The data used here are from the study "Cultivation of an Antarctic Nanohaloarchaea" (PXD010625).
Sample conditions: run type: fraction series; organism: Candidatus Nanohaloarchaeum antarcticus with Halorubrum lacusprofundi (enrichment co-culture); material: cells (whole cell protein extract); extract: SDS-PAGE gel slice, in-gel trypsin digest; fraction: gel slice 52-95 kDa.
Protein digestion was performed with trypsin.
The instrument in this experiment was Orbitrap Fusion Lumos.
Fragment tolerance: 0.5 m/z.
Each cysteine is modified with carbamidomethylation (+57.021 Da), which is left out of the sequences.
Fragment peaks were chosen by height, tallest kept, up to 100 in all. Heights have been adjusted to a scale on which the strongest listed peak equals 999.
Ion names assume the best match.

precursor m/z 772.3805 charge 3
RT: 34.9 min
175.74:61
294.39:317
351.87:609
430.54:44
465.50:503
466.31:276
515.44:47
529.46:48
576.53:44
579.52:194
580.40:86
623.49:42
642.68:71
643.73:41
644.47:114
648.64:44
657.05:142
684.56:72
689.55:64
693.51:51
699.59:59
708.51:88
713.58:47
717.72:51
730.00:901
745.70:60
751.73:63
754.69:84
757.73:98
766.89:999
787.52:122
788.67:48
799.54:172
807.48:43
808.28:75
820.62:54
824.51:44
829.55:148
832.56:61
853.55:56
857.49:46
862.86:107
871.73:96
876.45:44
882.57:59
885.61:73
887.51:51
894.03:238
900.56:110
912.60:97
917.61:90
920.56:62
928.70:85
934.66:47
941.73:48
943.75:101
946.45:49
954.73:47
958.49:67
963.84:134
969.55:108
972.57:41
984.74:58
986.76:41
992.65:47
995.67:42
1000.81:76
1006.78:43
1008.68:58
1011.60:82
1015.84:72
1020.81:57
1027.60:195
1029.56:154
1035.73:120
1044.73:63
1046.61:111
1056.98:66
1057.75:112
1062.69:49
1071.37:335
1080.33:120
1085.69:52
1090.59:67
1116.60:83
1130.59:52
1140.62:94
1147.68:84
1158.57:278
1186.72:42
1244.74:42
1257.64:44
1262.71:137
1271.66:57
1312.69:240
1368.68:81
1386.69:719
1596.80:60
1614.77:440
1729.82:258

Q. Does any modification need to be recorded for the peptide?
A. None to report.

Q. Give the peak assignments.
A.
ion	m/z
y8++	465.50
y9	1044.73
y10++	579.52
y12++	708.51
y14++	829.55
y15++	894.03
b6	787.52
b7	900.56
b8	1029.56
b8++	515.44
b9	1158.57
b10	1271.66
b11	1386.69
b13	1614.77
b14	1729.82
b15++	943.75
b17++	1035.73
b18++	1071.37
y8-NH3	912.60
y9-NH3	1027.60
b8-H2O	1011.60
b11-H2O	1368.68
b13-H2O	1596.80
y10-NH3 or b9-H2O	1140.62
b6 isotope	788.67

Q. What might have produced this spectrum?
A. EGWREEIEELDIDDRLAAR (firm)

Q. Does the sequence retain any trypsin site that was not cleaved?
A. 2, namely after R4 and R15.